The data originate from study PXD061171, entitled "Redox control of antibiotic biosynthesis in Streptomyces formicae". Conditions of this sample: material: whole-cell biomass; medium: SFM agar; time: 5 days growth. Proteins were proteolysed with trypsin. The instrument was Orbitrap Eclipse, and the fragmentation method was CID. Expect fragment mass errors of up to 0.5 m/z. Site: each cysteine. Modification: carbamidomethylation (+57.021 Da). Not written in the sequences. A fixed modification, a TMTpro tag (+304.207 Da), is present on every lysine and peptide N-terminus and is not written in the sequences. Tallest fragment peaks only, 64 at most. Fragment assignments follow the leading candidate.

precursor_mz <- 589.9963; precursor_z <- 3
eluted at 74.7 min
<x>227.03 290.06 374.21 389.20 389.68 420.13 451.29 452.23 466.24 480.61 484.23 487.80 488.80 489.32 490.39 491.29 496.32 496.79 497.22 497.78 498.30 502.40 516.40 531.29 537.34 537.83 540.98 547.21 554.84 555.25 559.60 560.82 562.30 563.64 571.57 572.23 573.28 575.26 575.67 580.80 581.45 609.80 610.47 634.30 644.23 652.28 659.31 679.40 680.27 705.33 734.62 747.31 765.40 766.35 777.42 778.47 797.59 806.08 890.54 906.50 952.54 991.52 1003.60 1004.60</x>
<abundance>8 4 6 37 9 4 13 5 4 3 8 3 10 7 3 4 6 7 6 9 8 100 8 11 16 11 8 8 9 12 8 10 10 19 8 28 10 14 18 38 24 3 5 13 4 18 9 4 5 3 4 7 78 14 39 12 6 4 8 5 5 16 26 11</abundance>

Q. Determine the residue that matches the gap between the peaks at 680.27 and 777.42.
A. They sit 97.15 apart, and that matches proline (P) (residue mass 97.05).

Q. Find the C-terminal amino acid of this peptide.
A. Arginine, written R.

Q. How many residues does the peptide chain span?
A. 13 residues long.

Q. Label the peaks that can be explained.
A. [(389.20, "y7^2"), (420.13, "b1"), (496.32, "y4"), (502.40, "y9^2"), (634.30, "b3-18"), (652.28, "b3"), (680.27, "y6"), (705.33, "b10^2"), (747.31, "b4-18"), (765.40, "b4"), (766.35, "b4 isotope"), (777.42, "y7"), (778.47, "y7 isotope"), (797.59, "b12^2"), (906.50, "y8"), (991.52, "b6"), (1003.60, "y9"), (1004.60, "y9 isotope")]

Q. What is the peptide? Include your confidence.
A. DMTLPEPIAHIAR
Chance of being right: 99%

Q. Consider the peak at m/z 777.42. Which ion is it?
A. At m/z 777.42: y7, corresponding to the last 7 residues (PIAHIAR), charge 1+.

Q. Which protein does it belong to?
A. Siderophore biosynthesis non-ribosomal peptide synthetase modules (KY5_3423, A0A291Q9R1), residues 2392 to 2404.